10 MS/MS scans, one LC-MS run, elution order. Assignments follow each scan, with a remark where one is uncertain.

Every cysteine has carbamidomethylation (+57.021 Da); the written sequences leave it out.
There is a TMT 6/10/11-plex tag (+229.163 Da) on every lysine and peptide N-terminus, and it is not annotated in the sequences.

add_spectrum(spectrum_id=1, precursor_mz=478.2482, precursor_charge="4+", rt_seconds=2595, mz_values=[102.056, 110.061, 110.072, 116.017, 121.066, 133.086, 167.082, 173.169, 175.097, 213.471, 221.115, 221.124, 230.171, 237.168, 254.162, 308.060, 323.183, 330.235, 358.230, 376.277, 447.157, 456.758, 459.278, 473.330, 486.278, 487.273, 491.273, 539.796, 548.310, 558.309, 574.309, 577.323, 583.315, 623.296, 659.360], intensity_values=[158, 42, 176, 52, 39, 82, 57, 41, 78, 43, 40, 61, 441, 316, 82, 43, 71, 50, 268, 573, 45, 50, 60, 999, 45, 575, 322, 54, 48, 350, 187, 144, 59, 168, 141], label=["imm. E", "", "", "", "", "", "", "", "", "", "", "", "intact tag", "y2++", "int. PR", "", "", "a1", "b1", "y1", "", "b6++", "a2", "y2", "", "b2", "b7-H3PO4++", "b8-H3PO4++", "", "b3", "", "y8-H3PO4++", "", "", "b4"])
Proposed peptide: QEATPRS(ph)PCTPK
Assignment confidence: 95%
Alternatives: QEATPRSPCT(ph)PK 5%

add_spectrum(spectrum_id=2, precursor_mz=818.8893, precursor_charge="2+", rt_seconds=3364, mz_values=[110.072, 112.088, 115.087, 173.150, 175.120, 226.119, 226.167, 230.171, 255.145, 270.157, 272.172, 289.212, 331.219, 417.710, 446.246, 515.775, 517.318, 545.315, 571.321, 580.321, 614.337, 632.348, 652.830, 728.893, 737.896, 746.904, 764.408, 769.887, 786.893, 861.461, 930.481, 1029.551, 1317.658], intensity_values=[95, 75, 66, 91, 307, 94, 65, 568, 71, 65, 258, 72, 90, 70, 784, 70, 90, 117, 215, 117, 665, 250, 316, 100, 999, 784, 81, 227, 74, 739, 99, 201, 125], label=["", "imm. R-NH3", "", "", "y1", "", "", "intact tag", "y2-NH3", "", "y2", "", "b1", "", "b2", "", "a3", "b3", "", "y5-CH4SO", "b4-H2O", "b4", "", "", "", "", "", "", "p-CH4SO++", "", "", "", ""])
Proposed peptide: TDVSPPS(ph)PQM(ox)PR
Assignment confidence: 95%
Alternatives: TDVS(ph)PPSPQM(ox)PR 5%

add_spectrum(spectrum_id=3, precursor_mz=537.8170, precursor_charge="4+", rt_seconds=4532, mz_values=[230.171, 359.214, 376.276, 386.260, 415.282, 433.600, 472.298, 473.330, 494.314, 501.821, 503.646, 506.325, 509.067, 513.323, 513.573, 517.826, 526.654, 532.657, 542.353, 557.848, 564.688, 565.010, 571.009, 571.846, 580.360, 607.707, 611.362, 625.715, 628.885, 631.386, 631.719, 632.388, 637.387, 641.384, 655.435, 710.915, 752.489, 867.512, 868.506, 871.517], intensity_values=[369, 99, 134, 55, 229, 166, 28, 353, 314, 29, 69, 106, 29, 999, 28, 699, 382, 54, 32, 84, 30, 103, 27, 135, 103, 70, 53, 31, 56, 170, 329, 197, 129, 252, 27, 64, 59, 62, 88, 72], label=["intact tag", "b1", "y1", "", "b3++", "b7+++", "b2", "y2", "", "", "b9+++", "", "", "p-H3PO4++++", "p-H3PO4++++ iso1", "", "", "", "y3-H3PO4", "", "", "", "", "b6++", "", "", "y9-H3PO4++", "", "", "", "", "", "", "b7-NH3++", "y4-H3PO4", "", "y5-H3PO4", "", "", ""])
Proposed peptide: EIKPSERPLS(ph)PK
Assignment confidence: 99%

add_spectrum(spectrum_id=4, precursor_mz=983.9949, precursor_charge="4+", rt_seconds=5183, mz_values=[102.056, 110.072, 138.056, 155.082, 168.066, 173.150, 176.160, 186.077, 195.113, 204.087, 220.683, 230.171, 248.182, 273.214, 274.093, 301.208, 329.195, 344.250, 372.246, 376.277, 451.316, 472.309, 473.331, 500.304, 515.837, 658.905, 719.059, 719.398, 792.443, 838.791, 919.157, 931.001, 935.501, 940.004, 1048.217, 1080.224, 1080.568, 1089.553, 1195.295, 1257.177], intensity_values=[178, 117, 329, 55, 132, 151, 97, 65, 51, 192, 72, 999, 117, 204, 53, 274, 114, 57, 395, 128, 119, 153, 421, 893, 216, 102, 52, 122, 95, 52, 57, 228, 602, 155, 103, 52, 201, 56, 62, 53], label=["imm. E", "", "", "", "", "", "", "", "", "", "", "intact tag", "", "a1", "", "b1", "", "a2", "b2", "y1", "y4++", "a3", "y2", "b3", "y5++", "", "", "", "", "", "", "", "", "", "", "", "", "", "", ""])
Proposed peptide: AAQPPT(ph)ETAES(ph)SQAEEEKDAVDEAKPK
Assignment confidence: 20%
Alternatives: AAQPPT(ph)ETAESS(ph)QAEEEKDAVDEAKPK 20%; AAQPPT(ph)ET(ph)AESSQAEEEKDAVDEAKPK 15%; AAQPPTET(ph)AES(ph)SQAEEEKDAVDEAKPK 15%; something else 30%

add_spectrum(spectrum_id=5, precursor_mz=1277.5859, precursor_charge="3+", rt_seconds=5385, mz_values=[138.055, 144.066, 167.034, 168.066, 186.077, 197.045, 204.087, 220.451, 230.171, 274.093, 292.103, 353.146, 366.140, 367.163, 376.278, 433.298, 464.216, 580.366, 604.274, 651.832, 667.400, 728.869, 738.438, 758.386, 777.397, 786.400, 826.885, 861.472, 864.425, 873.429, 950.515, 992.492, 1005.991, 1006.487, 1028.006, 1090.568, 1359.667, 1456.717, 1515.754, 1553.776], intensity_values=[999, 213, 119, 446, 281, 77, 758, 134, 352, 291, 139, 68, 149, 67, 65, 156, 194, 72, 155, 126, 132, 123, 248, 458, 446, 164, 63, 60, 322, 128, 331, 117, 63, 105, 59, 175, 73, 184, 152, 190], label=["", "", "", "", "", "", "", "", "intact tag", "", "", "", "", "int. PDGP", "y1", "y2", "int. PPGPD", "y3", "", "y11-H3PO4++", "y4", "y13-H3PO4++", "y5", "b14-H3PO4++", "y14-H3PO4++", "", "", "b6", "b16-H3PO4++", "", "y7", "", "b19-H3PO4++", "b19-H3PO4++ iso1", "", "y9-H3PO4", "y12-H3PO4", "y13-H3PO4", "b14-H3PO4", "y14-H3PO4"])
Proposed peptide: SSTEARPGTSTAGT(ph)PDGPEAPPGPDAS(ph)PDASFGK
Assignment confidence: 65%
Alternatives: SSTEARPGTS(ph)TAGTPDGPEAPPGPDAS(ph)PDASFGK 10%; SSTEARPGT(ph)STAGTPDGPEAPPGPDAS(ph)PDASFGK 5%; SSTEARPGTST(ph)AGTPDGPEAPPGPDAS(ph)PDASFGK 5%; something else 15%

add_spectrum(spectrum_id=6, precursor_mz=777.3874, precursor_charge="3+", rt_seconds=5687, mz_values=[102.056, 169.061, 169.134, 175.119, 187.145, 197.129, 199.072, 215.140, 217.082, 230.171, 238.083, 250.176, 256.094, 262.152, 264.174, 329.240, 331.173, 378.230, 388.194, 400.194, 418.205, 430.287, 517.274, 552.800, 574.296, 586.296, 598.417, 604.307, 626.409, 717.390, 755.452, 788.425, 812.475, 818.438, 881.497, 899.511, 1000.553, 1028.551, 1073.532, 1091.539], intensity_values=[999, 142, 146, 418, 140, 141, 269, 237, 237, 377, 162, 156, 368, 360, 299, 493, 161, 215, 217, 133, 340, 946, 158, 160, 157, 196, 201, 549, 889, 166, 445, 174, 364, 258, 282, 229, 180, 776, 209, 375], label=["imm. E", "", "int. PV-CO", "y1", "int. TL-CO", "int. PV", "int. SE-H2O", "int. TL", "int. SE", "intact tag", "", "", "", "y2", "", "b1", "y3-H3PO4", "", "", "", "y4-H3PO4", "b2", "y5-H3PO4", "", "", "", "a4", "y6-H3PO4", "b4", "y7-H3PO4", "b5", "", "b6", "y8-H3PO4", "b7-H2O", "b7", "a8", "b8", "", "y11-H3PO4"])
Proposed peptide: VTPVEGSEIGSETLSVSS(ph)SR
Assignment confidence: 85%
Alternatives: VTPVEGSEIGSETLSVSSS(ph)R 10%

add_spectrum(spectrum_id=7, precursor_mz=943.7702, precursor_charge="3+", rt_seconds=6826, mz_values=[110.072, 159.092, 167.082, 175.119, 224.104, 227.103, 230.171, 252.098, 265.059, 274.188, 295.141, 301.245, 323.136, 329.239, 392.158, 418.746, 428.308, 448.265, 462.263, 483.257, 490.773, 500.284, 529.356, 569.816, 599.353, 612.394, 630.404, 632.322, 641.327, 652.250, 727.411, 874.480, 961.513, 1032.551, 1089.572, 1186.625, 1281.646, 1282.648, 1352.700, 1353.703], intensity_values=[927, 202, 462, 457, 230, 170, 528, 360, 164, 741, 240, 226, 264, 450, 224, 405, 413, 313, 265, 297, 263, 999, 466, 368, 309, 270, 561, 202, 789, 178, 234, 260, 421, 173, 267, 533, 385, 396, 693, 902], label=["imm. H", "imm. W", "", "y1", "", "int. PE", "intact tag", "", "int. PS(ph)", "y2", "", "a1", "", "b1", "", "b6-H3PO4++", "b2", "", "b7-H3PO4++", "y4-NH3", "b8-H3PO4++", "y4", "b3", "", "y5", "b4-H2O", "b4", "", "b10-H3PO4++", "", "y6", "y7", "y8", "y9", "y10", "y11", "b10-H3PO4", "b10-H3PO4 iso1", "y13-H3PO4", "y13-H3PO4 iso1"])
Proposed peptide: VVTTHS(ph)SGWDPS(ph)PGASFQVPEVR
Assignment confidence: 90%

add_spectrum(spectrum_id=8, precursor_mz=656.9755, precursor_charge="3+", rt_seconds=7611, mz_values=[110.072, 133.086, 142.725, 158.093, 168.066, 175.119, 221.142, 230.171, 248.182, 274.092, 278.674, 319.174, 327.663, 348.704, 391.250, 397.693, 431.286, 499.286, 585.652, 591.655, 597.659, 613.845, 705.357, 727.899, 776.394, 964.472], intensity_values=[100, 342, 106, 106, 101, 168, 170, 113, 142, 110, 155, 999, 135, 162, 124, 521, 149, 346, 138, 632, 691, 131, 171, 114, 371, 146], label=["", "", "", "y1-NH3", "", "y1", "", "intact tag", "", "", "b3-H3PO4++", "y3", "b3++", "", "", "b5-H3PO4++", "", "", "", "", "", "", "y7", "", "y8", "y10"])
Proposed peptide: SRT(ph)AS(ph)LTSAASIDGSR
Assignment confidence: 55%
Alternatives: S(ph)RTAS(ph)LTSAASIDGSR 35%

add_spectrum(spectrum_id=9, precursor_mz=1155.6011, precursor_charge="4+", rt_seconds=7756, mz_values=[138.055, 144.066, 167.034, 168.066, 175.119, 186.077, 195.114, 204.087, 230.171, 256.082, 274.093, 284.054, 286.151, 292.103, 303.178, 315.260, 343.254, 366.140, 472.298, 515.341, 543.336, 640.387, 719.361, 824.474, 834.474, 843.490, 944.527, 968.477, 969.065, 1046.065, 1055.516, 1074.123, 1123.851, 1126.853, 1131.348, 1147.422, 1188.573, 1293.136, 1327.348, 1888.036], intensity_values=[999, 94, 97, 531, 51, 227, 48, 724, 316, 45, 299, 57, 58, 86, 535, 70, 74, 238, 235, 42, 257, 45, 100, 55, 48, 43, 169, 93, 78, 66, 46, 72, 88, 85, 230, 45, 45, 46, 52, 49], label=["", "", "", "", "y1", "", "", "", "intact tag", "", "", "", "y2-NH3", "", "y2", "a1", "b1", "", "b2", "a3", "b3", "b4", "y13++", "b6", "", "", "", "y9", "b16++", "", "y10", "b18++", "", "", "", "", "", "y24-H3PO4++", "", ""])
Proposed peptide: LEAPPSPSLGSGLGSKPLPPYPTEPSS(ph)PERSPPSPATDQR
Assignment confidence: 55%
Alternatives: LEAPPSPSLGSGLGSKPLPPYPTEPS(ph)SPERSPPSPATDQR 10%; LEAPPSPSLGSGLGSKPLPPY(ph)PTEPSSPERSPPSPATDQR 10%; LEAPPSPSLGSGLGSKPLPPYPT(ph)EPSSPERSPPSPATDQR 10%; something else 15%

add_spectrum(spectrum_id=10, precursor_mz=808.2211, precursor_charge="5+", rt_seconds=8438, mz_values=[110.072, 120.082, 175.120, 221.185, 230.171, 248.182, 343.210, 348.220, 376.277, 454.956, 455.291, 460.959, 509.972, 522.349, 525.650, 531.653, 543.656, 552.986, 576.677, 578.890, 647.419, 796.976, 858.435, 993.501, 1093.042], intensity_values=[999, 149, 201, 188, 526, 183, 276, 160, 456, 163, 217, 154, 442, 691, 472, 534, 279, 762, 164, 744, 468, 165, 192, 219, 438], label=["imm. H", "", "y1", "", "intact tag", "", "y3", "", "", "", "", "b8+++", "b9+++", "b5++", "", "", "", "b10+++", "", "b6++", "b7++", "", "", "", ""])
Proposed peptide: KLETLLHSM(ox)EVAQNGVAKEEGTGESAGGS(ph)PAR
Assignment confidence: 60%
Alternatives: KLETLLHSM(ox)EVAQNGVAKEEGTGES(ph)AGGSPAR 20%; KLETLLHSM(ox)EVAQNGVAKEEGT(ph)GESAGGSPAR 5%

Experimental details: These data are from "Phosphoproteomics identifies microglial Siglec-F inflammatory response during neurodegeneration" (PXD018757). Species: Mus musculus. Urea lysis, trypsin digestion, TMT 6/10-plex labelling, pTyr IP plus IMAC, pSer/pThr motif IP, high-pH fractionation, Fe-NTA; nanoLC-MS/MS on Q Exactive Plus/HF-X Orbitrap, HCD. Enzymatic digestion was performed using trypsin. Fragmentation: HCD.